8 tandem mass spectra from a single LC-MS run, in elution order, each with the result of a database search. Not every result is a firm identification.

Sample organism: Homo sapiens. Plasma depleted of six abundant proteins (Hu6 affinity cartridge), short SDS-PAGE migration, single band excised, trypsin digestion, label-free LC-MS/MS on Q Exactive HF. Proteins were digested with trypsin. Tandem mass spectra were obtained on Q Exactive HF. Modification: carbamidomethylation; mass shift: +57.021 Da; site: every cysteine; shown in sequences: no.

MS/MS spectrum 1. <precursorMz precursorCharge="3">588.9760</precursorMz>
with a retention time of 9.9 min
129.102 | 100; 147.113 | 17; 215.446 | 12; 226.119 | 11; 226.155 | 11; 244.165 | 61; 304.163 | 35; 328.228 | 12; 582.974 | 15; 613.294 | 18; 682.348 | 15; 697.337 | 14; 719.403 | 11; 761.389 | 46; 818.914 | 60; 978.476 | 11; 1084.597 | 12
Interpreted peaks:
147.11  y1
244.17  y2
1084.60  y8
818.91  y13(2+)
697.34  b11(2+)
761.39  b12(2+)
129.10  y1-H2O
226.16  y2-H2O
226.12  b2-H2O
582.97  p-H2O(3+)
Putative peptide: KDNSVHW(+15.99)ERPQKPK - 0.35
Measured neutral mass: 1763.906 Da

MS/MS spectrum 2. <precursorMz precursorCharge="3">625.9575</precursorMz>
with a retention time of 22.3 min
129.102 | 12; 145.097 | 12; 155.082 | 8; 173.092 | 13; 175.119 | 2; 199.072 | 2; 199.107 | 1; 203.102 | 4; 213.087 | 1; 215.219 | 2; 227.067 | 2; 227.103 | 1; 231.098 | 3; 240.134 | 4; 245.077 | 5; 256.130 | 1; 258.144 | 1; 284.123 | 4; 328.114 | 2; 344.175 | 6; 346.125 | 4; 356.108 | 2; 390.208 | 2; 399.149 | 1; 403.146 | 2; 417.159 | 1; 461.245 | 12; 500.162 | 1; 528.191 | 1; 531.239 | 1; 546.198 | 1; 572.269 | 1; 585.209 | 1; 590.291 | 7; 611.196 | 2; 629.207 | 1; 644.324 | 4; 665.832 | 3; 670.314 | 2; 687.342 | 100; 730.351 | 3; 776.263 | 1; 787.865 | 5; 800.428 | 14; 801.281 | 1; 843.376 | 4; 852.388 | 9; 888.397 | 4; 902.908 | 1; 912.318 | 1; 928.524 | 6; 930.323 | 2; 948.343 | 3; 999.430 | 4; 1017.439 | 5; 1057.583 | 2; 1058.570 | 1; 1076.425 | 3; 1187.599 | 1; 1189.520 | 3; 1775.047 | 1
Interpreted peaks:
175.12  y1
390.21  y3
461.25  y4
590.29  y5
687.34  y6
344.18  y6(2+)
800.43  y7
928.52  y8
665.83  y12(2+)
730.35  y13(2+)
787.87  y14(2+)
852.39  y15(2+)
902.91  y16(2+)
173.09  b2
417.16  b4
546.20  b5
948.34  b9
1076.43  b10
1189.52  b11
572.27  y5-H2O
670.31  y6-NH3
843.38  y15-H2O(2+)
155.08  b2-H2O
284.12  b3-H2O
399.15  b4-H2O
528.19  b5-H2O
585.21  b6-H2O
801.28  b8-H2O
930.32  b9-H2O
145.10  a2
199.11  internal PE-CO
203.10  internal TE-CO
213.09  internal TE-H2O
227.07  internal ED-H2O
227.10  internal PE
231.10  internal TE
245.08  internal ED
258.14  internal Q(+0.98)K
328.11  internal TED-H2O
346.13  internal TED
403.15  internal EGSE
Putative peptide: ATEDEGSEQ(+0.98)KIPEATNR - 0.95
PTMs: deamidation on Q9 | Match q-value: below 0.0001 | Taxon: Homo sapiens | Measured neutral mass: 1874.851 Da

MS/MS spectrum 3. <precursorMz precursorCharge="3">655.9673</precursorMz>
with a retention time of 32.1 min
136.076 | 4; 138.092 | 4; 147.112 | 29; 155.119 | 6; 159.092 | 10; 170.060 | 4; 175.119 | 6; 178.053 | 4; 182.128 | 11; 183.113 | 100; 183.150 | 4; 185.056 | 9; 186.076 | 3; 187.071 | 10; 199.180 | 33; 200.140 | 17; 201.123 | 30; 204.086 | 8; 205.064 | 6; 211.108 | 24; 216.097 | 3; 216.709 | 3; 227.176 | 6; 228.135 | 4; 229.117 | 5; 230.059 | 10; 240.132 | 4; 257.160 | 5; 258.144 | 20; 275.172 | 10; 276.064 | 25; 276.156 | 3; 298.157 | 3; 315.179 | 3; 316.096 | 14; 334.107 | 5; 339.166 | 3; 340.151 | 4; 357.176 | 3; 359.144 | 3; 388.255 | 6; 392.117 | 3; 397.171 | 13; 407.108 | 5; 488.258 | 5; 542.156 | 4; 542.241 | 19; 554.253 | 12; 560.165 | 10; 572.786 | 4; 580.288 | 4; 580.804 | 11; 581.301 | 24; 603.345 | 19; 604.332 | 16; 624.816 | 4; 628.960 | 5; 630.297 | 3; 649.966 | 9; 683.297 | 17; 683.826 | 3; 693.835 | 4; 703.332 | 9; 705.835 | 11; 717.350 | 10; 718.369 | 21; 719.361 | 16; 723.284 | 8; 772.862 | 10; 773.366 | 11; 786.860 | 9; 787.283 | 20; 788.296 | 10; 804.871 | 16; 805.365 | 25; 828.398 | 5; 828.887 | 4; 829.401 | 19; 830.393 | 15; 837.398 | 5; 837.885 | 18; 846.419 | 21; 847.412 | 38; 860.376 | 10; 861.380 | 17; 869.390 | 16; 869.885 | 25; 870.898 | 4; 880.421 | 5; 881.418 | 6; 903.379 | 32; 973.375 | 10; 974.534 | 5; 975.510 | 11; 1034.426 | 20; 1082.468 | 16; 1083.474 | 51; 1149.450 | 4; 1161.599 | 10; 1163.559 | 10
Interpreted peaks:
147.11  y1
275.17  y2
138.09  y2(2+)
388.26  y3
604.33  y5
719.36  y6
847.41  y7
975.51  y8
488.26  y8(2+)
1161.60  y9
581.30  y9(2+)
703.33  y11(2+)
805.37  y13(2+)
869.89  y14(2+)
228.14  b2
357.18  b3
257.16  y2-H2O
258.14  y2-NH3
829.40  y7-H2O
830.39  y7-NH3
572.79  y9-NH3(2+)
630.30  y10-NH3(2+)
773.37  y13-CH4SO(2+)
837.89  y14-CH4SO(2+)
861.38  y14-NH3(2+)
211.11  b2-NH3
339.17  b3-H2O
340.15  b3-NH3
397.17  b4-NH3
787.28  b7-H2O
973.38  b8-H2O
200.14  a2
649.97  p-H2O(3+)
316.10  internal EGM(+15.99)-H2O
334.11  internal EGM(+15.99)
159.09  W immonium
Putative peptide: QVEGM(+15.99)EDWKQDSQ(+0.98)LQK - 0.65 / QVEGM(+15.99)EDWKQ(+0.98)DSQLQK - 0.30
Positional isomers that this scan does not fully resolve.
Taxon: Homo sapiens | Measured neutral mass: 1964.880 Da

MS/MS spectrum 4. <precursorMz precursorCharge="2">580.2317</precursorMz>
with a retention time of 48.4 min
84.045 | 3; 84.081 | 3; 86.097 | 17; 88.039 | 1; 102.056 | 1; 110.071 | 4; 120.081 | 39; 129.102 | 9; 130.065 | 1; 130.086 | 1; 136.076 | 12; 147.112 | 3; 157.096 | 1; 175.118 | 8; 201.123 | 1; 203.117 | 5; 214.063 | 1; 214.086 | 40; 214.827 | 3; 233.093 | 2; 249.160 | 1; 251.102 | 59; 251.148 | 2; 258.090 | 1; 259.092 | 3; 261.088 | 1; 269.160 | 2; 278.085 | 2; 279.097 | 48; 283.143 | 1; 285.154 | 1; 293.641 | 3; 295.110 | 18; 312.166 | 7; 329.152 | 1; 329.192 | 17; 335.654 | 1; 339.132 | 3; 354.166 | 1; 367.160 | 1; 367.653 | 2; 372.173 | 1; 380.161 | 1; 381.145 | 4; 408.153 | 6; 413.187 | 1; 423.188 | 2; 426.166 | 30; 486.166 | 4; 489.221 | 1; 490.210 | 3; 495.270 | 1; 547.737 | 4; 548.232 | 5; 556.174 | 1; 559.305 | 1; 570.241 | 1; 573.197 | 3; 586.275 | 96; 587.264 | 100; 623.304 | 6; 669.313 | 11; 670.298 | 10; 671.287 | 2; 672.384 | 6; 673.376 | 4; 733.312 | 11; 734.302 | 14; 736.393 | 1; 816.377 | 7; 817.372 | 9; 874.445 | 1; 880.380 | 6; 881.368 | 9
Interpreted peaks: nothing assigned
Putative peptide: no confident match
Measured neutral mass: 1158.449 Da

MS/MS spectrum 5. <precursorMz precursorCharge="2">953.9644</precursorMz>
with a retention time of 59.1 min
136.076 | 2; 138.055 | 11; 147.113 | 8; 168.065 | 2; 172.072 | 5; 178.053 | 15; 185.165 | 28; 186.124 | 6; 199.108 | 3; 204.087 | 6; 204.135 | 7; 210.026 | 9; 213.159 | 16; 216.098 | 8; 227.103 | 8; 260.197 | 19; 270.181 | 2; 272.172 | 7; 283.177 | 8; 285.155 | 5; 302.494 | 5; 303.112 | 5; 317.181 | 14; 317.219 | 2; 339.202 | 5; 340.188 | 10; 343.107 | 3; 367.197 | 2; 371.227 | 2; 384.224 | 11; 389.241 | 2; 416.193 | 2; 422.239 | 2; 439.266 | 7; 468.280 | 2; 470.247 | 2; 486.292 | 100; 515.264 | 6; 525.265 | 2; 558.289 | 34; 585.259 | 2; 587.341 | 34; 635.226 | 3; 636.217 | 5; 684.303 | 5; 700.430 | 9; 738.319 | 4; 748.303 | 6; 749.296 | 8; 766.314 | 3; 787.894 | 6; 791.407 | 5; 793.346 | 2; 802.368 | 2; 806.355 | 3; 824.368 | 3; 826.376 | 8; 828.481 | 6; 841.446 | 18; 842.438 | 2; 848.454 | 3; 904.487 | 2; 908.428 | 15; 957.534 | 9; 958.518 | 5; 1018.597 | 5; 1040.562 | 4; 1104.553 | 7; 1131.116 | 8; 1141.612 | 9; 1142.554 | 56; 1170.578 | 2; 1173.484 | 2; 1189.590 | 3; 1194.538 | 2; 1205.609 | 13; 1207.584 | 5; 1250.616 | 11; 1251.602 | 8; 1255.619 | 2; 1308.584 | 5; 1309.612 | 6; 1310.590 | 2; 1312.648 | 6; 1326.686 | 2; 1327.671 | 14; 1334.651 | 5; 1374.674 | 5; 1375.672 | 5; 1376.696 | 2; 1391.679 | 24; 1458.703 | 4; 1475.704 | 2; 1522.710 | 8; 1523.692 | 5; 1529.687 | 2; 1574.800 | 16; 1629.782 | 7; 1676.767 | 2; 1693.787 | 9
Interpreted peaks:
147.11  y1
260.20  y2
389.24  y3
486.29  y4
587.34  y5
700.43  y6
828.48  y7
957.53  y8
1104.55  y9
1205.61  y10
1334.65  y11
1391.68  y12
1522.71  y13
1693.79  y15
213.16  b2
270.18  b3
384.22  b4
515.26  b5
802.37  b8
371.23  y3-H2O
468.28  y4-H2O
1040.56  y9-CH4SO
1141.61  y10-CH4SO
1327.67  y12-CH4SO
1629.78  y15-CH4SO
1676.77  y15-NH3
367.20  b4-NH3
684.30  b7-NH3
185.17  a2
172.07  internal GN
199.11  internal TP
227.10  internal PE
285.16  internal IGN
303.11  internal GNM
340.19  internal PEL
Putative peptide: VIGNMGQ(+0.98)TM(+15.99)EQLTPELK at M+1 - 0.90
PTMs: deamidation on Q7 and oxidation on M9 | Taxon: Homo sapiens | Measured neutral mass: 1905.914 Da (M+1 peak)

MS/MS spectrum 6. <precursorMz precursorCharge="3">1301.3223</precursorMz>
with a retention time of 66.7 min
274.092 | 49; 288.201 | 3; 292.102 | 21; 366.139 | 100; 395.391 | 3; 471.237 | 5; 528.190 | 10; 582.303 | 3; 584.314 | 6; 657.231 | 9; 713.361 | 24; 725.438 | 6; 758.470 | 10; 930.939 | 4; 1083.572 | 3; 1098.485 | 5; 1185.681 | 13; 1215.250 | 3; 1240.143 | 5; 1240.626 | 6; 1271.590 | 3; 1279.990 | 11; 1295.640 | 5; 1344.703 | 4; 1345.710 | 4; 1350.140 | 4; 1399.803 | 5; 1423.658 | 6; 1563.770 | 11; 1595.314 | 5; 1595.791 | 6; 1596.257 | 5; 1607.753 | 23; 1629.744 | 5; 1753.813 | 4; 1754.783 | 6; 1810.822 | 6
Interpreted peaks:
758.47  y8
1399.80  y13
1240.14  y23(2+)
1595.31  y29(2+)
471.24  b4
584.31  b5
713.36  b6
1423.66  b12
1629.74  b29(2+)
1810.82  b16-CH4SO
1279.99  p-CH4SO(3+)
1295.64  p-NH3(3+)
Putative peptide: SFVHLEPM(+15.99)SHELPCGHTQTVQAHYILN(+0.98)GGTLLGLK - 0.45
Measured neutral mass: 3900.945 Da

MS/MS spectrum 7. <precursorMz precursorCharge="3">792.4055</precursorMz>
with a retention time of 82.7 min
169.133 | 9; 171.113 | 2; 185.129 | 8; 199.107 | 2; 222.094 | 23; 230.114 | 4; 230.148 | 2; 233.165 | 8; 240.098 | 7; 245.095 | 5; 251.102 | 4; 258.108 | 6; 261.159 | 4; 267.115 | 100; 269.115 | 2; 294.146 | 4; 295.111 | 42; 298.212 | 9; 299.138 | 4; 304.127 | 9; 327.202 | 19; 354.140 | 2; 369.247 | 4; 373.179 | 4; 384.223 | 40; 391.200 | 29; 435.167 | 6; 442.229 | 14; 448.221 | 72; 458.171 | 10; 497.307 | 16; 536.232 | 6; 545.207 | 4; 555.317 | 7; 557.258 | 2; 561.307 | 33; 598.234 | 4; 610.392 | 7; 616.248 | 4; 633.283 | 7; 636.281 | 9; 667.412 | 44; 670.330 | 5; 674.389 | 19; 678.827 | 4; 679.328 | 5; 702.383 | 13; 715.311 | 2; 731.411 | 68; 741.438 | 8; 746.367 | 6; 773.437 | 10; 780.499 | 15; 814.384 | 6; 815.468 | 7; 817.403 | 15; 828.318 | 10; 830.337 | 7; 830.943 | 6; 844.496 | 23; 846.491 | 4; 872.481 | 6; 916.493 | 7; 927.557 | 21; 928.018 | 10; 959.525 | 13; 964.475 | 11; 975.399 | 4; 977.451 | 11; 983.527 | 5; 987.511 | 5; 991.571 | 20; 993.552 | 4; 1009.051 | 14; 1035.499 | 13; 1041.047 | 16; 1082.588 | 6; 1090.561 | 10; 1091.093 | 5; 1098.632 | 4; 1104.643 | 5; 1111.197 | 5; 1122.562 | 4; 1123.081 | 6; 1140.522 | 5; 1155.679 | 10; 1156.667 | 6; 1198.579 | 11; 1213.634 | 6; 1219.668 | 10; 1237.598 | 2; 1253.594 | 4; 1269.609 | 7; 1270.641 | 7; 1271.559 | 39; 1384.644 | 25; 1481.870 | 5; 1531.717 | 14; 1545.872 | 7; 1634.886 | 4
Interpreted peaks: nothing assigned
Putative peptide: no confident match
Measured neutral mass: 2374.195 Da

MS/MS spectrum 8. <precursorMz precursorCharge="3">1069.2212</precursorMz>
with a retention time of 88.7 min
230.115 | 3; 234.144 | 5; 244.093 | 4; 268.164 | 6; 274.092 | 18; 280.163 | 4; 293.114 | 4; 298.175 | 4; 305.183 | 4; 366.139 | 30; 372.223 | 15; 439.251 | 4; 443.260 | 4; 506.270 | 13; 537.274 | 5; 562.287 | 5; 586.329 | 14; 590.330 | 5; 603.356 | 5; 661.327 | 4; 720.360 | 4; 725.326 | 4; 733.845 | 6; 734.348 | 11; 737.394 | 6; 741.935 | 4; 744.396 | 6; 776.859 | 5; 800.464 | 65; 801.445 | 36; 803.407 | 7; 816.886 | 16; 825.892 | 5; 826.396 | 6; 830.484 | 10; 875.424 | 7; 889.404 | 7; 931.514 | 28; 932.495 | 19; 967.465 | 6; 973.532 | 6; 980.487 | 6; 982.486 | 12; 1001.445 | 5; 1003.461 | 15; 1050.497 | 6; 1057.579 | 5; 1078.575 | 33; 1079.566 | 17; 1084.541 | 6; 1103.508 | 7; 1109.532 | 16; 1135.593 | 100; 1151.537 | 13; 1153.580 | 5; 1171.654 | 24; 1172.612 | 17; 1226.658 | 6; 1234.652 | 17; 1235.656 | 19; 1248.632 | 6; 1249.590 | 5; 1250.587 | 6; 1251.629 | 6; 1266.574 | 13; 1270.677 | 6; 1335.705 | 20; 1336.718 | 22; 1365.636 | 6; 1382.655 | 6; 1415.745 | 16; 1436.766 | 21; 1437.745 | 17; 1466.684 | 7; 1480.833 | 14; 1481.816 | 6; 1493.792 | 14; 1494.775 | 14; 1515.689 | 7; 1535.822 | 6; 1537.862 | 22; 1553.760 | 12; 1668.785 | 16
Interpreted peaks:
234.14  y2
305.18  y3
603.36  y6
830.48  y8
1171.65  y11
586.33  y11(2+)
1480.83  y14
1537.86  y15
889.40  b7
1103.51  b9
1266.57  b10
1365.64  b11
1668.79  b14
776.86  b13-NH3(2+)
825.89  b14-H2O(2+)
826.40  b14-NH3(2+)
Putative peptide: N(+0.98)PREDYLDVYVFGVGPLVNQVNINALASK - 0.85
PTMs: deamidation on N1 | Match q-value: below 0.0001 | Taxon: Homo sapiens | Measured neutral mass: 3204.642 Da